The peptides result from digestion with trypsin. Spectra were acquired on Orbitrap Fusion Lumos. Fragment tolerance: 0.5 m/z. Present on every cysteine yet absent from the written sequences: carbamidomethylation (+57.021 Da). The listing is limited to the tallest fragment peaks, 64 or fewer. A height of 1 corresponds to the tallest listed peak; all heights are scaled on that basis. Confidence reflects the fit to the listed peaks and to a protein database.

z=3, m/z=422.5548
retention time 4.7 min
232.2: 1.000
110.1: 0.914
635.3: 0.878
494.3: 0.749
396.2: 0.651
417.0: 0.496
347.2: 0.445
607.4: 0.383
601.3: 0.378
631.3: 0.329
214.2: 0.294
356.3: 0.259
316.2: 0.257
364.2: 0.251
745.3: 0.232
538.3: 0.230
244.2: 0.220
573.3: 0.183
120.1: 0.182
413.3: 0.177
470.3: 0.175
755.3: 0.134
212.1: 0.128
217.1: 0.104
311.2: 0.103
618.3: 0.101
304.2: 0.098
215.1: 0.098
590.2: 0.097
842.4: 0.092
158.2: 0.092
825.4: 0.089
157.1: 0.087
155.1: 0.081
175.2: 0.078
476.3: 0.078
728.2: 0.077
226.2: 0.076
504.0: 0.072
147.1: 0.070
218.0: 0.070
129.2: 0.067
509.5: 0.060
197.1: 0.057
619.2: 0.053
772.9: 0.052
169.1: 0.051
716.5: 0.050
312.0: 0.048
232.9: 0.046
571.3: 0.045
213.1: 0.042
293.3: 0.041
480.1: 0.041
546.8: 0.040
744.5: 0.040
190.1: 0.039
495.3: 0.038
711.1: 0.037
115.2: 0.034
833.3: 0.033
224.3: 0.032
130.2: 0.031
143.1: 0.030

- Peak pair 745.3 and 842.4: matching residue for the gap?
  Peak-to-peak difference 97.1; matches proline (P), residue mass 97.1.

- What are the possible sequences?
  RGPLPNHFDGR, very high

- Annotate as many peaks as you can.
  232.2	y2
110.1	immonium H
635.3	b6
494.3	y4
417.0	prec-H2O 3+
347.2	y3
631.3	y5
214.2	b2
316.2	y5 2+
745.3	y6
120.1	immonium F
311.2	b3
618.3	b6-NH3
842.4	y7
158.2	y1-NH3
825.4	y7-NH3
157.1	y1-H2O
175.2	y1
476.3	y4-H2O
129.2	a1
197.1	b2-NH3
619.2	b6-NH3 M+1
495.3	y4 M+1

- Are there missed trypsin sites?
  Uncut after R1; total 1.

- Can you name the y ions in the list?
  y1, y2, y3, y4, y5, y6 and y7.

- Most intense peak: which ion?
  At m/z 232.2 the ion is y2, which denotes the last 2 residues (GR), charge 1+.

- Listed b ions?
  b2, b3 and b6.